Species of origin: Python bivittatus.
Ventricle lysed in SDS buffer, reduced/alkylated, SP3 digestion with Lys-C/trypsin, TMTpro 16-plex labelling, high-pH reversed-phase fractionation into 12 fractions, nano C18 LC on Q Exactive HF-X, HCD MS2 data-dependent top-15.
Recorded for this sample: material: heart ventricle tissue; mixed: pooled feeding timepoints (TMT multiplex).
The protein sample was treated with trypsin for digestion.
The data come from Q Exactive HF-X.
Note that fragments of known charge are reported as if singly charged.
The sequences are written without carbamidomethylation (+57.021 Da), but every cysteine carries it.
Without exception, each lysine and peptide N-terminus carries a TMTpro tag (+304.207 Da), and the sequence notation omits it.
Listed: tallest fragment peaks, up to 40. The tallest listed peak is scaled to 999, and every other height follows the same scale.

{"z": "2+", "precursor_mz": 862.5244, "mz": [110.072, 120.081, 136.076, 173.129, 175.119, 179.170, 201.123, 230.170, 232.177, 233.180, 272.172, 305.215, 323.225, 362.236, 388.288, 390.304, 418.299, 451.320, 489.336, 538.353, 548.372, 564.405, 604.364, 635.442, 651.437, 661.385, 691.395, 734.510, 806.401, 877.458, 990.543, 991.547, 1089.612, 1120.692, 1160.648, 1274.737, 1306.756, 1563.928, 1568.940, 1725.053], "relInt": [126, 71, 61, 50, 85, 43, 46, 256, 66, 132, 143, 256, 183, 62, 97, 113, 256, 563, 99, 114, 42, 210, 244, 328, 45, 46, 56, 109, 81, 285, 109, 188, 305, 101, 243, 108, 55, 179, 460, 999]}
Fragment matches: {"451.320": "y(1)+ +K", "564.405": "y(2)+ +I", "635.442": "y(3)+ +A", "734.510": "y(4)+ +V", "1120.692": "y(8)+", "1306.756": "y(10)+ +AD", "418.299": "b(1)+ +L", "489.336": "b(2)+ +A", "604.364": "b(3)+ +D", "691.395": "b(4)+ +S", "877.458": "b(6)+ +GE", "990.543": "b(7)+ +L", "1089.612": "b(8)+ +V", "1160.648": "b(9)+ +A", "390.304": "a(1)+", "305.215": "whole tag"}
Peptide call: LADSGELVAIK 0.99
Modifications: only the fixed ones
Molecular formula: C65[13C]14H136N14[15N]4O23
Calculated mass: 1723.0377 Da
Precursor mass error: -2.0 ppm
Explained intensity: 48%
Backbone bonds with an ion: 9 of 10
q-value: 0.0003
Protein match: [tau protein] kinase (LOC103049448, A0A9F2WHT4)
Species: Python bivittatus
Precursor neutral mass: 1723.034 Da
Residues the ladder does not order: G5-E6